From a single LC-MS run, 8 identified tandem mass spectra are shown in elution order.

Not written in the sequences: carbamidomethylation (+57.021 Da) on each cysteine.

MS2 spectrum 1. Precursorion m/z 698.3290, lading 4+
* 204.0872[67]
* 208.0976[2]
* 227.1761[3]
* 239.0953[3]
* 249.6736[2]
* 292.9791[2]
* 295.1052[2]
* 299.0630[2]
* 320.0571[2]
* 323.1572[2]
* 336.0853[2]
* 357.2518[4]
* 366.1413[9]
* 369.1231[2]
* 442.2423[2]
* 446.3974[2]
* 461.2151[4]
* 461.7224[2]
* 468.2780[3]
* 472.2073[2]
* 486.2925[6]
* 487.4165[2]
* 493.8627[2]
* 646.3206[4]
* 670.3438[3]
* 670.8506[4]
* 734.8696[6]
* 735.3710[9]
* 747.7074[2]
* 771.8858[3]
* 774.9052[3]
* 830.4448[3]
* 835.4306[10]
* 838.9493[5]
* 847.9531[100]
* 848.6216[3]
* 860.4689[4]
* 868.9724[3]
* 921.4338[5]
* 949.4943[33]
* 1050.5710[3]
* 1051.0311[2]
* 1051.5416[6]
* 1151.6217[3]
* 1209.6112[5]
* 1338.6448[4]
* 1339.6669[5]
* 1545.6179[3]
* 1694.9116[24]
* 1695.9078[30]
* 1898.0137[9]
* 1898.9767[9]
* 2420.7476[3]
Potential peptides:
  LIESTTSKPHDEPLK with O-linked sugar of composition HexNAc3Hex3 (+1095.397 Da) (unlocalised)	90%
Peak identities: 204.0872 = oxonium HexNAc, 227.1761 = b2, 357.2518 = y3, 366.1413 = oxonium HexHexNAc, 468.2780 = y4-H2O, 486.2925 = y4, 670.3438 = y12²⁺, 670.8506 = y12²⁺+i, 734.8696 = y13²⁺, 735.3710 = y13²⁺+i, 774.9052 = b14²⁺, 835.4306 = y7, 847.9531 = Y0²⁺, 860.4689 = b8, 949.4943 = Y1²⁺, 1050.5710 = y9, 1151.6217 = y10, 1209.6112 = b11, 1338.6448 = b12, 1339.6669 = y12, 1694.9116 = Y0, 1695.9078 = Y0+i

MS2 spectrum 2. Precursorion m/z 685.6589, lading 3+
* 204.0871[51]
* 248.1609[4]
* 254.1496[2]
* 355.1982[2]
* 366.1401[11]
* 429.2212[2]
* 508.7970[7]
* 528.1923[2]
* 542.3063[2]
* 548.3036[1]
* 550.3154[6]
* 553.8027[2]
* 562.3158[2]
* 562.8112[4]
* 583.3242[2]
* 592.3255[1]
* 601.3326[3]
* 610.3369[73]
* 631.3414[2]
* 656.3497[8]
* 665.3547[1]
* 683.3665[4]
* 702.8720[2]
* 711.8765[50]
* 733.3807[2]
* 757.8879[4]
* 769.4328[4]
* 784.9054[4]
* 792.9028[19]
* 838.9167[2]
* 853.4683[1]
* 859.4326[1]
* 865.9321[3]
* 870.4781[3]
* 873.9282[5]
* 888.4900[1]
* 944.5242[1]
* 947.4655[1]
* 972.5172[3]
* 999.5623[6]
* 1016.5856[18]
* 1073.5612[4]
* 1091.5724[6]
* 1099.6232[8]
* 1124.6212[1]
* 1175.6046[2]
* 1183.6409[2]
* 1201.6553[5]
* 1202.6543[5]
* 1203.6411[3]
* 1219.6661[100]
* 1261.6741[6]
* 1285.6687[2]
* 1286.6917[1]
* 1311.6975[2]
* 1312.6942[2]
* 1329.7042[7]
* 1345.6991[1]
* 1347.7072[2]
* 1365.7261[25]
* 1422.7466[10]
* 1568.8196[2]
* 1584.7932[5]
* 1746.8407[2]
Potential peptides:
  SANRLN(+1038.38)ITK	90%
Precursor mass error: +1.1 ppm; Order not shown by the fragments: S1-R4
Peak identities: 204.0871 = oxonium HexNAc, 248.1609 = y2, 366.1401 = oxonium HexHexNAc, 429.2212 = b4, 508.7970 = Y0²⁺, 528.1923 = oxonium Hex2HexNAc, 542.3063 = b5, 610.3369 = Y1²⁺, 656.3497 = b6, 683.3665 = Y1+Fuc²⁺, 711.8765 = Y2²⁺, 769.4328 = b7, 784.9054 = Y2+Fuc²⁺, 792.9028 = Y3²⁺, 870.4781 = b8, 873.9282 = Y4²⁺, 1016.5856 = Y0, 1219.6661 = Y1, 1365.7261 = Y1+Fuc, 1422.7466 = Y2, 1584.7932 = Y3, 1746.8407 = Y4

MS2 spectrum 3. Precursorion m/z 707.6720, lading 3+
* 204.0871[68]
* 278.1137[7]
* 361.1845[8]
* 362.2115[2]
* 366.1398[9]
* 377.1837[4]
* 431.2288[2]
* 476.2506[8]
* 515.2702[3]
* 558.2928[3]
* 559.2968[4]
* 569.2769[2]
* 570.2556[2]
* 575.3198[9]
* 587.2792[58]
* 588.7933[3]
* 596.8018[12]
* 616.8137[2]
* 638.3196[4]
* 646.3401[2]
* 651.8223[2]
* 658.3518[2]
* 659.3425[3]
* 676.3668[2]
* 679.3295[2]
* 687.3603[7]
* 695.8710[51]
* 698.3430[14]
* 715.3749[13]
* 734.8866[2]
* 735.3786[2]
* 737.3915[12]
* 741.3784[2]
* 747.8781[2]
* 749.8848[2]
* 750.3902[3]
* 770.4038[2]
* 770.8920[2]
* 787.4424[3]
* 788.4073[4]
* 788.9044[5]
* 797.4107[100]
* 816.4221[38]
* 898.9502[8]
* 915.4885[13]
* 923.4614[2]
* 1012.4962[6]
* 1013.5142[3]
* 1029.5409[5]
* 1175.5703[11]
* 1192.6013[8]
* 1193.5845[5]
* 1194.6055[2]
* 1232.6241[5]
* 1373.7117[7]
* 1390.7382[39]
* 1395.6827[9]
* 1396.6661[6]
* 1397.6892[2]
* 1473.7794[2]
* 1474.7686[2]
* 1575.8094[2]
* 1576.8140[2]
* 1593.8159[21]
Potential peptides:
  VVYN(+730.26)VTKPEGER	90%
Precursor mass error: +2.1 ppm; Order not shown by the fragments: P8-E9, G10-R12
Peak identities: 204.0871 = oxonium HexNAc, 278.1137 = YN internal, 361.1845 = y3, 362.2115 = b3, 366.1398 = oxonium HexHexNAc, 377.1837 = VYN internal, 431.2288 = y11³⁺, 476.2506 = b4, 515.2702 = y9²⁺, 558.2928 = b5-NH3, 570.2556 = y5-NH3, 575.3198 = b5, 587.2792 = y5, 596.8018 = y10²⁺, 646.3401 = y11²⁺, 658.3518 = b6-H2O, 659.3425 = b6-NH3, 676.3668 = b6, 695.8710 = Y0²⁺, 698.3430 = y6-NH3, 715.3749 = y6, 787.4424 = b7-NH3, 797.4107 = Y1²⁺, 816.4221 = y7, 898.9502 = Y2²⁺, 915.4885 = y8, 1029.5409 = y9, 1175.5703 = y10-NH3, 1192.6013 = y10, 1390.7382 = Y0, 1593.8159 = Y1

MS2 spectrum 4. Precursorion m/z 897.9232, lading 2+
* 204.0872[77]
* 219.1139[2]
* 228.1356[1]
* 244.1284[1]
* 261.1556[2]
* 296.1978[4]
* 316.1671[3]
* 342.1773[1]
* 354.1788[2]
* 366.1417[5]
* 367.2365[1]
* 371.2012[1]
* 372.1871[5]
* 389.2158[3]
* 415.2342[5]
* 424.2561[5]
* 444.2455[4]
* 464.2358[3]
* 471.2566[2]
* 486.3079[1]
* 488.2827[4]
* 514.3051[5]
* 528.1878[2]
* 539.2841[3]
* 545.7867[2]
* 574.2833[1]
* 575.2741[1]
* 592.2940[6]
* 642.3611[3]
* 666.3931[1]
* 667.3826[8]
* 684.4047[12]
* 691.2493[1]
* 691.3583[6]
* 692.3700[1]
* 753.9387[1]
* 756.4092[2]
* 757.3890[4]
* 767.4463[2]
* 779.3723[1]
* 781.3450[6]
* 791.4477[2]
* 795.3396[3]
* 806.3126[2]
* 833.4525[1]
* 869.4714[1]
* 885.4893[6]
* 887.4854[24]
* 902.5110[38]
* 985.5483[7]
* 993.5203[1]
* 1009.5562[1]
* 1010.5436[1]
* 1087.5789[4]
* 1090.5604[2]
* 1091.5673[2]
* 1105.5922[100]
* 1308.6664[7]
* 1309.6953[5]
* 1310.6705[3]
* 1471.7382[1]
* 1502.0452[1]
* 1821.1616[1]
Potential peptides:
  AFPVVQN(+892.32)K	90%
Precursor mass error: +6.9 ppm; Order not shown by the fragments: A1-F2
Peak identities: 204.0872 = oxonium HexNAc, 219.1139 = b2, 228.1356 = VQ internal, 244.1284 = y2-NH3, 261.1556 = y2, 296.1978 = PVV internal, 316.1671 = b3, 342.1773 = VQN internal, 366.1417 = oxonium HexHexNAc, 372.1871 = y3-NH3, 389.2158 = y3, 415.2342 = b4, 424.2561 = PVVQ internal, 471.2566 = y4-NH3, 486.3079 = a5, 488.2827 = y4, 514.3051 = b5, 528.1878 = oxonium Hex2HexNAc, 642.3611 = b6, 667.3826 = y6-NH3, 684.4047 = y6, 756.4092 = b7, 902.5110 = Y0, 1105.5922 = Y1, 1308.6664 = Y2

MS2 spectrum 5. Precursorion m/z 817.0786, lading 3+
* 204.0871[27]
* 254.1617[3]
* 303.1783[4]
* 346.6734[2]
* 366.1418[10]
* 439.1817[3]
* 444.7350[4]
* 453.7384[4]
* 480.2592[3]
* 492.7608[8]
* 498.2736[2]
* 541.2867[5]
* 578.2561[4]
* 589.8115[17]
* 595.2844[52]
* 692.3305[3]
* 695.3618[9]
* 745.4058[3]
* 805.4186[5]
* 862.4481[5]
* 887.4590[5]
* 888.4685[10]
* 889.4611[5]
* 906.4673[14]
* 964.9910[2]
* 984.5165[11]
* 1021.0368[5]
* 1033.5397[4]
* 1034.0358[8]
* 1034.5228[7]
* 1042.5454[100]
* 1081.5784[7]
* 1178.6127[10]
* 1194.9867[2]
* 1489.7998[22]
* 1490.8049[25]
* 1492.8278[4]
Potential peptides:
  RPPEDPITPPPPTKEEQR with O-linked sugar of composition HexNAc1Hex1 (+365.132 Da) (unlocalised)	90%
Peak identities: 204.0871 = oxonium HexNAc, 254.1617 = b2, 303.1783 = y2, 346.6734 = b6²⁺, 366.1418 = oxonium HexHexNAc, 439.1817 = PPED internal, 444.7350 = b8-H2O²⁺, 453.7384 = b8²⁺, 480.2592 = b4, 492.7608 = y8²⁺, 541.2867 = y9²⁺, 578.2561 = b5-NH3, 589.8115 = y10²⁺, 595.2844 = b5, 692.3305 = b6, 695.3618 = Y0³⁺, 745.4058 = y13²⁺, 805.4186 = b7, 887.4590 = y7, 888.4685 = b8-H2O, 906.4673 = b8, 984.5165 = y8, 1042.5454 = Y0²⁺, 1081.5784 = y9, 1178.6127 = y10, 1489.7998 = y13, 1490.8049 = y13+i

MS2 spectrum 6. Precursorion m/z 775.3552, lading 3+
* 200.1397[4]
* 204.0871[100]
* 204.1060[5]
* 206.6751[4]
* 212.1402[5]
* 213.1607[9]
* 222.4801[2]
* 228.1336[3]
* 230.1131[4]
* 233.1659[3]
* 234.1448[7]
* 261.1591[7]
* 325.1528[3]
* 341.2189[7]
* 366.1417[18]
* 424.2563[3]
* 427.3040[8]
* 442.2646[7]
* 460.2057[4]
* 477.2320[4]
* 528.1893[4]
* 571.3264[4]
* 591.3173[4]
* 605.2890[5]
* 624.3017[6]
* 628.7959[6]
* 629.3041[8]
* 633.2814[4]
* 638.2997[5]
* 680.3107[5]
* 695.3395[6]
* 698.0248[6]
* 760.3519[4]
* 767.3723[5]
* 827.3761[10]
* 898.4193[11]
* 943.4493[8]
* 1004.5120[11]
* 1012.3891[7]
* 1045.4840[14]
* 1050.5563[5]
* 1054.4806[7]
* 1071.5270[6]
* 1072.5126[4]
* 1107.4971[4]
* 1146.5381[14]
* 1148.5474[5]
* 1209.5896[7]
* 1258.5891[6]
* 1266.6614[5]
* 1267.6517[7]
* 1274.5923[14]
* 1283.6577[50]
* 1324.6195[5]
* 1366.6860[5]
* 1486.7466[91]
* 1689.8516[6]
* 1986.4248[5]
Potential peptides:
  LVQTFAFNESK with an N-glycan of about 1038 Da, composition not settled, taking the precursor as the M+2 isotope peak	90%
Peak identities: 200.1397 = VQ-CO internal, 204.0871 = oxonium HexNAc, 213.1607 = b2, 228.1336 = VQ internal, 230.1131 = y4-H2O²⁺, 234.1448 = y2, 341.2189 = b3, 366.1417 = oxonium HexHexNAc, 424.2563 = b4-H2O, 442.2646 = b4, 460.2057 = y4-NH3, 477.2320 = y4, 528.1893 = oxonium Hex2HexNAc, 571.3264 = b5-H2O, 624.3017 = y5, 695.3395 = y6, 943.4493 = y8, 1054.4806 = y9-NH3, 1071.5270 = y9, 1283.6577 = Y0, 1486.7466 = Y1

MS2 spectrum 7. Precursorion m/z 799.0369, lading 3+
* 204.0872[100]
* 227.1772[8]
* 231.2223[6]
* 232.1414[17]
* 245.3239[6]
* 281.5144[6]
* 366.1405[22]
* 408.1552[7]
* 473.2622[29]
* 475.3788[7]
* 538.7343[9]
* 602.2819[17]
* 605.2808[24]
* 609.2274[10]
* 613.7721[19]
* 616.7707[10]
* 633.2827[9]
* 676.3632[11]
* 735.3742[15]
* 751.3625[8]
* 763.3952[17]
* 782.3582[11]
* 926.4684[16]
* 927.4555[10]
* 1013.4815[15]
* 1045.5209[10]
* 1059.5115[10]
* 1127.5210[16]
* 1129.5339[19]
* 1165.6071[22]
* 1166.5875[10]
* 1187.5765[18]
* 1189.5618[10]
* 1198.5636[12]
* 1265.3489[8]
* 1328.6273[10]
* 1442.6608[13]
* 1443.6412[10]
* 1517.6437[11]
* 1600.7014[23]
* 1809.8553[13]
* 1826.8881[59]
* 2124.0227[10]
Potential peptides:
  LIGTDEANSYSTETIGR plus O-linked sugar of composition HexNAc2Hex1 (+568.212 Da), site not determined	90%
Peak identities: 204.0872 = oxonium HexNAc, 227.1772 = b2, 232.1414 = y2, 366.1405 = oxonium HexHexNAc, 676.3632 = y6, 763.3952 = y7, 926.4684 = y8, 1013.4815 = y9, 1127.5210 = y10, 1198.5636 = y11, 1442.6608 = y13, 1600.7014 = y15, 1826.8881 = Y0

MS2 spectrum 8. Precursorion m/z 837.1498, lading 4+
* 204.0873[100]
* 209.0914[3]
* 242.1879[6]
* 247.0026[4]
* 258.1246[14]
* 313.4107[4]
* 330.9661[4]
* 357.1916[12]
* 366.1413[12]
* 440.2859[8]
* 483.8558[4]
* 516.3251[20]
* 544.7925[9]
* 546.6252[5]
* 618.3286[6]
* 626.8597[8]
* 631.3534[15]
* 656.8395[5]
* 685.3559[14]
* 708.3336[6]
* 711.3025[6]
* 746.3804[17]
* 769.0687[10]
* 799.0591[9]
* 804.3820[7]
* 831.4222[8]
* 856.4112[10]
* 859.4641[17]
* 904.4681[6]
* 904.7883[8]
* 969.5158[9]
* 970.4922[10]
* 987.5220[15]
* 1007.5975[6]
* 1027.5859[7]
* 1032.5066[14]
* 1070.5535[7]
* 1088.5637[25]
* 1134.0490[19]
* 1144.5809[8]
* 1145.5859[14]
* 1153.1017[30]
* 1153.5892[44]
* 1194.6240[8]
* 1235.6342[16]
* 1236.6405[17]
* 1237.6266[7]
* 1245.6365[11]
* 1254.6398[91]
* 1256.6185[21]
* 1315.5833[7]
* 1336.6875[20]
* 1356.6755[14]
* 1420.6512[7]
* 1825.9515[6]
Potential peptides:
  LKGGDVDGNITFTQLDDNKVR, glycosylated (about 1038 Da of glycan, composition uncertain), taking the precursor as the M+2 isotope peak	90%
Peak identities: 204.0873 = oxonium HexNAc, 242.1879 = b2, 366.1413 = oxonium HexHexNAc, 516.3251 = y4, 544.7925 = y9²⁺, 618.3286 = y10²⁺, 631.3534 = y5, 685.3559 = b7, 746.3804 = y6, 769.0687 = Y0³⁺, 856.4112 = b9, 859.4641 = y7, 904.4681 = Y2³⁺, 969.5158 = b10, 970.4922 = y8-NH3, 987.5220 = y8, 1032.5066 = y19²⁺, 1070.5535 = b11, 1088.5637 = y9, 1153.1017 = Y0²⁺, 1235.6342 = y10, 1236.6405 = y10+i, 1254.6398 = Y1²⁺, 1336.6875 = y11

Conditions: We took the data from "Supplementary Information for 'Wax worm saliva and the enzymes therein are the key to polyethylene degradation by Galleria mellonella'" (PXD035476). The sample derives from Galleria mellonella. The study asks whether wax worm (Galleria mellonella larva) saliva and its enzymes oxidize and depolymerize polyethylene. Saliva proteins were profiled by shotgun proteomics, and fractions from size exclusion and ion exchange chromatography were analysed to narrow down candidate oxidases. Saliva diluted in Tris-Cl/NaCl/DTT/glycerol buffer; tryptic peptides separated on Easy-nLC 1000 with PepMap C18 (15 cm), 60 min gradient; Q Exactive HF, data-dependent top-15 HCD, positive mode; Sequest/Proteome Discoverer search. Protein cleavage by trypsin. The instrument used was Q Exactive HF.